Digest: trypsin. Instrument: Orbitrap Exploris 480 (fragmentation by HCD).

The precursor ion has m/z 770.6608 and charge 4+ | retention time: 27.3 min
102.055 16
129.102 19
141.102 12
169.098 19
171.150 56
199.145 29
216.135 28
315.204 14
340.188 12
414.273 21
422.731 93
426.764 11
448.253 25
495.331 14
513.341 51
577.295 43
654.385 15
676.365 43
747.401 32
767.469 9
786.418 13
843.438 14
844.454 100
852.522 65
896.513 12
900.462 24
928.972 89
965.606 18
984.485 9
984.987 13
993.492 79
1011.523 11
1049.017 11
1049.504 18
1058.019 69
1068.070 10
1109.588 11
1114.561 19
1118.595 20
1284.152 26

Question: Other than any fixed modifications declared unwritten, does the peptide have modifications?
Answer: The answer is no.

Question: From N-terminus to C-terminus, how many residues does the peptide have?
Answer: 28 amino acid residues.

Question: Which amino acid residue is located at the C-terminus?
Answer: Arginine (R).

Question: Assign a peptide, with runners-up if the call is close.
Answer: VVSKVPLEIEEGNNMRPELTPAVETTAR
Conf.: near certain, 99%

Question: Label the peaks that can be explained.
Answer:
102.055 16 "immonium E"
129.102 19 "n/a"
141.102 12 "PA-CO internal"
169.098 19 "PA internal"
171.150 56 "a2"
199.145 29 "b2"
216.135 28 "SK internal"
315.204 14 "VSK internal"
340.188 12 "PLE internal"
414.273 21 "b4"
422.731 93 "y8^2+"
426.764 11 "b8^2+"
448.253 25 "y4"
495.331 14 "b5-H2O"
513.341 51 "b5"
577.295 43 "y5"
654.385 15 "n/a"
676.365 43 "y6"
747.401 32 "y7"
767.469 9 "n/a"
786.418 13 "y14^2+"
843.438 14 "y15^2+"
844.454 100 "y8"
852.522 65 "b8"
896.513 12 "n/a"
900.462 24 "y16^2+"
928.972 89 "y17^2+"
965.606 18 "b9"
984.485 9 "y18-H2O^2+"
984.987 13 "y18-NH3^2+"
993.492 79 "y18^2+"
1011.523 11 "b18^2+"
1049.017 11 "y19-H2O^2+"
1049.504 18 "y19-NH3^2+"
1058.019 69 "y19^2+"
1068.070 10 "b19^2+"
1109.588 11 "b20-H2O^2+"
1114.561 19 "y20^2+"
1118.595 20 "b20^2+"
1284.152 26 "y23^2+"

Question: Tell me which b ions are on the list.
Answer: b2, b4, b5, b8, b9, b18, b19 and b20.